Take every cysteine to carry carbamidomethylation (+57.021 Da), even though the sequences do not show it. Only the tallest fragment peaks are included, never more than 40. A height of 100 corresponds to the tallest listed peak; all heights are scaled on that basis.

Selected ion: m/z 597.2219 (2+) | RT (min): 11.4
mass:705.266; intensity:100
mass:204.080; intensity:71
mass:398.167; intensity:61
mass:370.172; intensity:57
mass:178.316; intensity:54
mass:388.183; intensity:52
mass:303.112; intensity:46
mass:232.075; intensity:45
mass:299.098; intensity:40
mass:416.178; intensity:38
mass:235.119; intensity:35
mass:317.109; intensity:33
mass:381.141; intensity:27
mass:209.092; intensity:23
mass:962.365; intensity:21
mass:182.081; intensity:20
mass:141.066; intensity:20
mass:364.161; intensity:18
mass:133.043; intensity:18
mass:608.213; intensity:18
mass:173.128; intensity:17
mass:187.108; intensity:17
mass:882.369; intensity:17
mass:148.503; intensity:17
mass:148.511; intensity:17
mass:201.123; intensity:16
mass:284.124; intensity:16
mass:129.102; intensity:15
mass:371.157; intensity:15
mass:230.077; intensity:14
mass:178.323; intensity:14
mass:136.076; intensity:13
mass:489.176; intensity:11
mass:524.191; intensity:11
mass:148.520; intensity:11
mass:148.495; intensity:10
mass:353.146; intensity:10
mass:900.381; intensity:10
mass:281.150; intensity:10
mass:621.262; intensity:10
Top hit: CAAADPHECY, high
Modified residues: only the fixed ones; Calculated monoisotopic mass: 1192.4277 Da; Precursor mass error: +1.3 ppm; Taxon: Homo sapiens; Precursor neutral mass: 1192.429 Da; Termini: one end was not made by the enzyme
Peak identities: y(1) (182.081) | y(4) (608.213) | y(5) (705.266) | y(8) (962.365) | b(2) (232.075) | b(3) (303.112) | b(5) (489.176) | b(7)-H2O^2 (353.146) | a(1) (133.043) | a(2) (204.080) | int. ADP (284.124) | int. PHE (364.161) | int. PHEC (524.191) | Imm-Y (136.076)

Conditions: The sample under study is from Homo sapiens. The sample: method: Orbitrap Fusion Lumos, chymotrypsin digest, EThcD. enzyme=chymotrypsin. Fragmentation technique: HCD.